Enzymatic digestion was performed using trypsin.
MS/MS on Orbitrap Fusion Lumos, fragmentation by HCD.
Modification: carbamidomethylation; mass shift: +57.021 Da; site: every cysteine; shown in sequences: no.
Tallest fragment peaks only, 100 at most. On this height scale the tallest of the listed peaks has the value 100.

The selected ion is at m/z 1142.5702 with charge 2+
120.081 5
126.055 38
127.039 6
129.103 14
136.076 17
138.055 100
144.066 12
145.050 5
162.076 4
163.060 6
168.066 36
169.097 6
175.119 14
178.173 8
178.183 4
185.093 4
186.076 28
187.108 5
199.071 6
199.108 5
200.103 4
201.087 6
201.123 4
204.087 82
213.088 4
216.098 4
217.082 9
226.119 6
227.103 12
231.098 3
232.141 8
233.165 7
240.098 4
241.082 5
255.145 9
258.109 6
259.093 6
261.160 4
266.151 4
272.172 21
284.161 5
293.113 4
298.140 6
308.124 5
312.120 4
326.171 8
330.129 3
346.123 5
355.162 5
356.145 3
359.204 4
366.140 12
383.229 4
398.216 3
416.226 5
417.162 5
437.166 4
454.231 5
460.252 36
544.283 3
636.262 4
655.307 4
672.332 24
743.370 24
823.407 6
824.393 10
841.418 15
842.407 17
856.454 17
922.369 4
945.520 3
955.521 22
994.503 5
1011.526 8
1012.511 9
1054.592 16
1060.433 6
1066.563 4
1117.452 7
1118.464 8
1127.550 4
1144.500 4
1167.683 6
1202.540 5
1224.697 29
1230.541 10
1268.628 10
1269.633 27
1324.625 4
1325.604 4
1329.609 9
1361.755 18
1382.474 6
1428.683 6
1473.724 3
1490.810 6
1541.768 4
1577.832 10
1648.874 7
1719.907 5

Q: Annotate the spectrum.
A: 175.119 y_1, 272.172 y_2, 359.204 y_3, 460.252 y_4, 672.332 y_6, 743.370 y_7, 856.454 y_8, 955.521 y_9, 1054.592 y_10, 1167.683 y_11, 1224.697 y_12, 1361.755 y_13, 1490.810 y_14, 1577.832 y_15, 1648.874 y_16, 1719.907 y_17, 308.124 b_3, 437.166 b_4, 636.262 b_6, 1060.433 b_10, 1117.452 b_11, 1230.541 b_12, 1329.609 b_13, 1428.683 b_14, 1541.768 b_15, 255.145 y_2-NH3, 655.307 y_6-NH3, 1202.540 a_12, 136.076 immonium Y, 1118.464 b_11 M+1

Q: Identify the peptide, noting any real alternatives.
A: SGYQ(+0.98)QAASEHGLVVIAPDTSPR - 95%

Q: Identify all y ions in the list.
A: y1, y2, y3, y4, y6, y7, y8, y9, y10, y11, y12, y13, y14, y15, y16 and y17.

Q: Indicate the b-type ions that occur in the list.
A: b3, b4, b6, b10, b11, b12, b13, b14 and b15.

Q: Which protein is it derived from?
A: S-formylglutathione hydrolase (Esd, Q9R0P3, Mus musculus), residues 65 to 86.